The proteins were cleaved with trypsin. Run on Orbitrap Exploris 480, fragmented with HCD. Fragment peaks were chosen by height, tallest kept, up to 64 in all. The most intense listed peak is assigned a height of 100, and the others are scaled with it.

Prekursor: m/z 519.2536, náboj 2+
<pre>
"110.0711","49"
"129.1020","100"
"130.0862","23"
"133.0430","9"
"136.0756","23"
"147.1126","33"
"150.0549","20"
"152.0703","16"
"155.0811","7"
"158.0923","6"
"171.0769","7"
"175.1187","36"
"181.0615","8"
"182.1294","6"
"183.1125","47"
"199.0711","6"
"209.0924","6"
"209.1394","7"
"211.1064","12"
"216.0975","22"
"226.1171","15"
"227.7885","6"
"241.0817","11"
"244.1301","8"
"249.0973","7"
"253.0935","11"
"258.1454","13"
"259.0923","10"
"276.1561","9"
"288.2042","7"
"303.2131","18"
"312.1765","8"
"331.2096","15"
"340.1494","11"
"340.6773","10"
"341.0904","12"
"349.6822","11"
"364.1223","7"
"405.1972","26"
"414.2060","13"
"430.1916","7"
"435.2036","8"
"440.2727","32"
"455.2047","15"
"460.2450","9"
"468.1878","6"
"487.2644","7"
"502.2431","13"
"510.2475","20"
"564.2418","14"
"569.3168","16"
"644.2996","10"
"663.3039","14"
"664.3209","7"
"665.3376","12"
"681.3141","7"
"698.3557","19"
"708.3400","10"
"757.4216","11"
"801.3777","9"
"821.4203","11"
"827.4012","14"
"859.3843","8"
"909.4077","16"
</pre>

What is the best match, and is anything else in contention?
[Gln->pyro-Glu]-QVEEEHRK
Est. probability: 0.99
Alternatives: none found

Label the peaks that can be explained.
110.0711: Imm-H | 129.1020: y1-H2O | 130.0862: y1-NH3 | 147.1126: y1 | 183.1125: a2 | 211.1064: b2 | 276.1561: y4-H2O 2+ | 303.2131: y2 | 340.1494: b3 | 340.6773: y5-H2O 2+ | 349.6822: y5 2+ | 405.1972: y6-H2O 2+ | 414.2060: y6 2+ | 440.2727: y3 | 510.2475: precursor-H2O 2+ | 569.3168: y4 | 698.3557: y5 | 827.4012: y6

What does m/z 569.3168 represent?
At m/z 569.3168: y4, corresponding to the last 4 residues (EHRK), charge 1+.

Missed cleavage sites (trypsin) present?
1, located after R7.

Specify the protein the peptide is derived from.
Golgi integral membrane protein 4 (Golim4, Q8BXA1), residues 298 to 305.